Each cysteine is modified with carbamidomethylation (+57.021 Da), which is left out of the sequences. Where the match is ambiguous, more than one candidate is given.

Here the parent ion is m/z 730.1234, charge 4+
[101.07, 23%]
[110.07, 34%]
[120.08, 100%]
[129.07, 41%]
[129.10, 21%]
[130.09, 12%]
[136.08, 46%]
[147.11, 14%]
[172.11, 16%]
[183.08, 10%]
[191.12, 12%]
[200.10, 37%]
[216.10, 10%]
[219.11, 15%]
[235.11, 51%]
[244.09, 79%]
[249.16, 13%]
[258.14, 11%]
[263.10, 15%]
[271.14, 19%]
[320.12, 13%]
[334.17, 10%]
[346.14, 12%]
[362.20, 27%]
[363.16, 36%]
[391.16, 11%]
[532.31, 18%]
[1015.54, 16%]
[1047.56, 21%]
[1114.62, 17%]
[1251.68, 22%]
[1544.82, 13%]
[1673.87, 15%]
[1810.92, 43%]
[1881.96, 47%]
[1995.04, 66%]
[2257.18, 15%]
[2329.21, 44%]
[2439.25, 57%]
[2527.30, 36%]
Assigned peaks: 101.07 [a2], 110.07 [imm. H], 120.08 [imm. F], 129.07 [b2], 129.10 [y1-18], 130.09 [y1-17], 136.08 [imm. Y], 147.11 [y1], 172.11 [AQ-28 internal], 191.12 [FA-28 internal], 200.10 [AQ internal], 216.10 [a3], 219.11 [FA internal], 235.11 [AY internal], 244.09 [b3], 258.14 [y2-17], 263.10 [DF internal], 271.14 [AQA internal], 320.12 [GDF internal], 334.17 [AYV internal], 362.20 [y3], 363.16 [a4], 391.16 [b4], 532.31 [y5], 1015.54 [y9], 1047.56 [y19(2+)], 1114.62 [y10], 1251.68 [y11], 1544.82 [y14], 1673.87 [y15], 1810.92 [y16], 1881.96 [y17], 1995.04 [y18], 2257.18 [y20], 2439.25 [y22-17], 2527.30 [y23]
Sequence: AGDFAQAYVIAHEVGHHVQNQLGISQK
Confidence: 99%
Elemental formula: C129H197N39O39; Calculated mass: 2916.4631 Da; Precursor error: +0.5 ppm; Matched intensity: 93%; Backbone bonds with an ion: 16 of 26; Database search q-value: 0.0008

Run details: Digestion enzyme: trypsin. The instrument was Q Exactive. The peak lists were processed by MaxQuant, which moves fragments of known charge to their 1+ m/z.